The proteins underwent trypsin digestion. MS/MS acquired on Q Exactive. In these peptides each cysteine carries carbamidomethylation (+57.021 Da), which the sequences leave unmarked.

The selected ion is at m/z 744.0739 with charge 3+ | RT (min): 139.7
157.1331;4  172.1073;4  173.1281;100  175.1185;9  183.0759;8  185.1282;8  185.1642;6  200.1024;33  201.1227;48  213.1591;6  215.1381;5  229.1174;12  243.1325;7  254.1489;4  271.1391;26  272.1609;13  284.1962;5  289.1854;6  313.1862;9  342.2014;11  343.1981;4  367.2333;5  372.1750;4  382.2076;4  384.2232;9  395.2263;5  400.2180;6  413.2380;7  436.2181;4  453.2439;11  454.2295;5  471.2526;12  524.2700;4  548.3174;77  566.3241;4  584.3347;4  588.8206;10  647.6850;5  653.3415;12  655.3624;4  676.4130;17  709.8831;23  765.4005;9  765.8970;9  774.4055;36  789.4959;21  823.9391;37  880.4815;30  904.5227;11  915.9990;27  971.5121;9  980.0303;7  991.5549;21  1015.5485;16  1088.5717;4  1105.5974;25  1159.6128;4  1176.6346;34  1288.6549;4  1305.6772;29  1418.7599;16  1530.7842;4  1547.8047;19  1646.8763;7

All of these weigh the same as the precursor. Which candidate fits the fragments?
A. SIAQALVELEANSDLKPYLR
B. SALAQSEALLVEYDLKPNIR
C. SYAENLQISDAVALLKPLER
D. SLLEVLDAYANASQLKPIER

The peptide is SIAQALVELEANSDLKPYLR (A).

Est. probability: 99%
Assigned peaks:
- 175.1185: y1 +R
- 548.3174: y4 +PYL
- 676.4130: y5 +K
- 789.4959: y6 +L
- 904.5227: y7 +D
- 991.5549: y8 +S
- 1105.5974: y9 +N
- 1176.6346: y10 +A
- 588.8206: y10^2
- 1305.6772: y11 +E
- 653.3415: y11^2
- 1418.7599: y12 +L
- 709.8831: y12^2
- 1547.8047: y13 +E
- 774.4055: y13^2
- 1646.8763: y14 +V
- 823.9391: y14^2
- 880.4815: y15^2 +L
- 915.9990: y16^2 +A
- 980.0303: y17^2 +Q
- 1015.5485: y18^2 +A
- 201.1227: b2 +SI
- 272.1609: b3 +A
- 400.2180: b4 +Q
- 471.2526: b5 +A
- 584.3347: b6 +L
- 1088.5717: y9-NH3
- 1159.6128: y10-NH3
- 1288.6549: y11-NH3
- 1530.7842: y13-NH3
- 765.4005: y13-H2O^2
- 765.8970: y13-NH3^2
- 971.5121: y17-NH3^2
- 254.1489: b3-H2O
- 382.2076: b4-H2O
- 453.2439: b5-H2O
- 454.2295: b5-NH3
- 566.3241: b6-H2O
- 173.1281: a2
- 157.1331: internal-IA-CO
- 172.1073: internal-AQ-CO
- 185.1282: internal-IA
- 185.1642: internal-LV-CO
- 200.1024: internal-AQ
- 213.1591: internal-LV
- 215.1381: internal-EL-CO
- 229.1174: internal-VE
- 243.1325: internal-EL
- 271.1391: internal-AQA
- 284.1962: internal-ALV
- 313.1862: internal-IAQ
- 342.2014: internal-LVE
- 372.1750: internal-ELE
- 384.2232: internal-IAQA
- 413.2380: internal-ALVE